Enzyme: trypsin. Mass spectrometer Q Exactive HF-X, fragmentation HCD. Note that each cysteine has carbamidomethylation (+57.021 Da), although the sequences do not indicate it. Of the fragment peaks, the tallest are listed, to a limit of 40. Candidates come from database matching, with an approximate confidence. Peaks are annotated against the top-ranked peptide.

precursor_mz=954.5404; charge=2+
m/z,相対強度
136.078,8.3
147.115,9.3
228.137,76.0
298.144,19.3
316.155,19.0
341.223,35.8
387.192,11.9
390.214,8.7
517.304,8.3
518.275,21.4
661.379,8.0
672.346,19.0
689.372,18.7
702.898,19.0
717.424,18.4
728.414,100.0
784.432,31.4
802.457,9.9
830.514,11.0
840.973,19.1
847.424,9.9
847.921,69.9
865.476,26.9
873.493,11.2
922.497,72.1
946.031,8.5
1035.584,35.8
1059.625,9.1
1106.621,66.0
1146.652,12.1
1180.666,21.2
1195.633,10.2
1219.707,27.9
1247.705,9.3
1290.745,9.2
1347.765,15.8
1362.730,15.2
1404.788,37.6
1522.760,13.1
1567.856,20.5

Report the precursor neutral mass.
Multiplying (m/z − 1.00728) by 2 gives a neutral mass of 1907.066 Da.

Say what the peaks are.
390.214 (y_4); 518.275 (y_6 +GA); 728.414 (y_8 +PI); 865.476 (y_9 +H); 922.497 (y_10 +G); 1035.584 (y_11 +L); 1106.621 (y_12 +A); 1219.707 (y_13 +I); 1290.745 (y_14 +A); 1347.765 (y_15 +G); 1404.788 (y_16 +G); 702.898 (y_16(2+)); 1567.856 (y_17 +Y); 784.432 (y_17(2+)); 840.973 (y_18(2+) +I); 228.137 (b_2 +LN); 341.223 (b_3 +I); 689.372 (b_7); 802.457 (b_8 +I); 873.493 (b_9 +A); 1180.666 (b_12 +LGH); 672.346 (b_7-NH3); 661.379 (a_7); 946.031 (precursor-NH3(2+)); 136.078 (immonium Y)

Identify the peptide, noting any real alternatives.
LNIYGGAIALGHPIGASGAR (confidence 99%)
Another precursor seems to contribute: DSIACDTSTQLSLEQIK [z=2] - 147.115 (y_1); 316.155 (b_3); 387.192 (b_4); 517.304 (y_4); 717.424 (y_6); 830.514 (y_7); 1059.625 (y_9); 1146.652 (y_10); 1247.705 (y_11); 1362.730 (y_12); 1522.760 (y_13)